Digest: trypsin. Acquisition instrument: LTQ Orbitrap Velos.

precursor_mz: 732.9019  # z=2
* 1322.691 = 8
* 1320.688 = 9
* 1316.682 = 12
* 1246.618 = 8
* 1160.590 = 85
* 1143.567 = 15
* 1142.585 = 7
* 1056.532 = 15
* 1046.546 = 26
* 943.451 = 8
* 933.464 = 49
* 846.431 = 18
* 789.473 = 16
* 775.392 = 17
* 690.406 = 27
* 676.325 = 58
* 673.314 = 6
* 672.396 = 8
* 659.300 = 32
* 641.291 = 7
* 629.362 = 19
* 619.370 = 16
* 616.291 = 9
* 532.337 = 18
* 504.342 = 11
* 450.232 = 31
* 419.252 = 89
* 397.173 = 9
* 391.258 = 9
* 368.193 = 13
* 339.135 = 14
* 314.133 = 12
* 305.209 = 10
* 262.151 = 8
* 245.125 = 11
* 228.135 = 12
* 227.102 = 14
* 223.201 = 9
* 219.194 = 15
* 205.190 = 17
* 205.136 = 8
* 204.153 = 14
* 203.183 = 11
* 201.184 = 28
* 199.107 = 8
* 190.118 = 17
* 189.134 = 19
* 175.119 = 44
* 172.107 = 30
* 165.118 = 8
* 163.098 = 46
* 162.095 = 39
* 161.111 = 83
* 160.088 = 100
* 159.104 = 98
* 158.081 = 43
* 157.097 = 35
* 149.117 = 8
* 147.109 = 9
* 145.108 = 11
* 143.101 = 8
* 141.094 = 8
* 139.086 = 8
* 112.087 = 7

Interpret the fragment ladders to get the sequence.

Precursor at m/z 732.9019 and 2+, hence neutral mass 1463.789 Da.

From a start of water plus a proton (19.018), the y ions read from the C-terminal end:
y1 175.119: +156.101 = R
y2 262.151: +87.032 = S
y4 450.232: +188.081 = a gap that may be G + M, or S + T (this step gives no order)
y6 676.325: +226.093 = a gap that may be E + P (this step gives no order)
y7 775.392: +99.067 = V
y8 846.431: +71.039 = A
y9 933.464: +87.033 = S
y10 1046.546: +113.082 = L/I
How far from the last y ion to MH+? 418.25 = N with the terminal +304.21

The b series goes from the N-terminus, and its starting value is a proton (1.007):
b1 419.252: +418.245 = N with the terminal +304.21
b2 532.337: +113.085 = L/I
b3 619.370: +87.033 = S
b4 690.406: +71.036 = A
b5 789.473: +99.067 = V

What the steps support is (itraq8)-NLSAV<gap 226.093><gap 188.081>SR; they leave the rest open. L = Leu or Ile.

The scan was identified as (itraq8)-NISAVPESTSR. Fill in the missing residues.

226.093 Da is PE, whose residues add up to 226.095.
188.081 Da is ST, whose residues add up to 188.080.
Total: 1463.789 Da calculated, 1463.789 Da from the precursor.

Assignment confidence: 0.99
Marked peaks: 175.119 is y1; 262.151 is y2; 450.232 is y4; 676.325 is y6; 775.392 is y7; 846.431 is y8; 933.464 is y9; 1046.546 is y10; 419.252 is b1; 532.337 is b2; 619.370 is b3; 690.406 is b4; 789.473 is b5; 245.125 is y2-NH3; 659.300 is y6-NH3; 672.396 is b4-H2O; 391.258 is a1; 504.342 is a2; 314.133 is internal PES; 112.087 is imm. R-NH3